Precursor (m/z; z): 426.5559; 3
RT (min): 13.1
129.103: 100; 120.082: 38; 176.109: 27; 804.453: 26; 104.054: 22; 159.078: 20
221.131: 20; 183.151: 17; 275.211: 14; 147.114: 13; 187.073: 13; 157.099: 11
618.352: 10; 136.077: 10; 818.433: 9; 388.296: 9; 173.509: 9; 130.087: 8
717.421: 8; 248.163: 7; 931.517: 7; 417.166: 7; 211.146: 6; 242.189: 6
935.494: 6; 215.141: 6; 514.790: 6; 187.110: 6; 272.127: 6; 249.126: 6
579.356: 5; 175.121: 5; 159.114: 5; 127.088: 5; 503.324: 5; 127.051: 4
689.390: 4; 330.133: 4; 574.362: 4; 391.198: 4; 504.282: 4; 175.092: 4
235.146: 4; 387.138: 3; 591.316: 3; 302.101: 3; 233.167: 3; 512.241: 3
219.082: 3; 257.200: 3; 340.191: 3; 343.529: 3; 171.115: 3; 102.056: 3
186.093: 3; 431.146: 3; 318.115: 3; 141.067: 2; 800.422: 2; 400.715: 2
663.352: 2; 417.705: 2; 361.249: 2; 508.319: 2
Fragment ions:
y1: 147.114
y2: 275.211
y3: 388.296
y4: 503.324
y5: 618.352
y6: 717.421
y7: 804.453
y8: 935.494
b2: 157.099
b3: 272.127
y1-NH3: 130.087
y2-H2O: 257.200
a2: 129.103
DA-CO internal: 159.078
SV-CO internal: 159.114
DA internal: 187.073
SV internal: 187.110
MS internal: 219.082
LK internal: 242.189
DAM internal: 318.115
VDD internal: 330.133
SVDD internal: 417.166
imm(M): 104.054
ID: GVDAMSVDDLKK
ID confidence: firm
PTMs: none | Elemental formula: C53H92N14O20S | Calculated monoisotopic mass: 1276.6333 Da | Matched intensity: 54% | Bonds covered: 10 of 11 | Source protein: Large ribosomal subunit protein uL1A (RPL1A, P0CX43) | Position in protein: 81-92 | Species: Saccharomyces cerevisiae | Cleavage: one end was not made by the enzyme

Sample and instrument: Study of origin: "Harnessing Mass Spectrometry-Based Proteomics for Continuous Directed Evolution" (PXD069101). Sample organism: Saccharomyces cerevisiae. Recorded for this sample: method: nano C18 LC, Orbitrap Fusion DDA, label-free. Protease for the digest: trypsin. MS2 fragmentation method: HCD.